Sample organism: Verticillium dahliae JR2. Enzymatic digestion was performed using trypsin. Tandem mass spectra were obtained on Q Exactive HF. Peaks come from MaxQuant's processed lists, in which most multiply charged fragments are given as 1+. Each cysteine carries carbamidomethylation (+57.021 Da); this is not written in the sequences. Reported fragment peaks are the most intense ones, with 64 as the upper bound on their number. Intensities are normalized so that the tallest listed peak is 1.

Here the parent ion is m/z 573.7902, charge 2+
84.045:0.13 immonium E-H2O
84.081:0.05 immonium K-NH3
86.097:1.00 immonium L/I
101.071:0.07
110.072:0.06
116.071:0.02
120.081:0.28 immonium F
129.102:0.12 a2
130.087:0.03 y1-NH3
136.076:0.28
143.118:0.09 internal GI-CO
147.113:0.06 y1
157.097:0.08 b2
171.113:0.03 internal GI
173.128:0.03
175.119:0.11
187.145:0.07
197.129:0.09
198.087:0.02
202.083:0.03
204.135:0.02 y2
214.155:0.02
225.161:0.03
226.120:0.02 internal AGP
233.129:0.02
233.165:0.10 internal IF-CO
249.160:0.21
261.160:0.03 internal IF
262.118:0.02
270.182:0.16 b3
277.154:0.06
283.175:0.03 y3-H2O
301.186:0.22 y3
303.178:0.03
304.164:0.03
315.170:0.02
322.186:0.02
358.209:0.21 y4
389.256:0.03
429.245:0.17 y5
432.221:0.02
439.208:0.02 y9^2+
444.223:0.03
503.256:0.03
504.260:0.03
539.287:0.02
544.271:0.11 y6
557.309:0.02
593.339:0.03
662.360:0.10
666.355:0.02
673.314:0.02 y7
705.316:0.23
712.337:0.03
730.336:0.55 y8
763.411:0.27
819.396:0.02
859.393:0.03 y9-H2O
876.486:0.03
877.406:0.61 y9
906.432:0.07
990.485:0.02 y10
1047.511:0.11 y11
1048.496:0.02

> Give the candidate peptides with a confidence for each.
1. VGIFGEDAGPGK 90%

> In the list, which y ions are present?
y1, y2, y3, y4, y5, y6, y7, y8, y9, y10 and y11.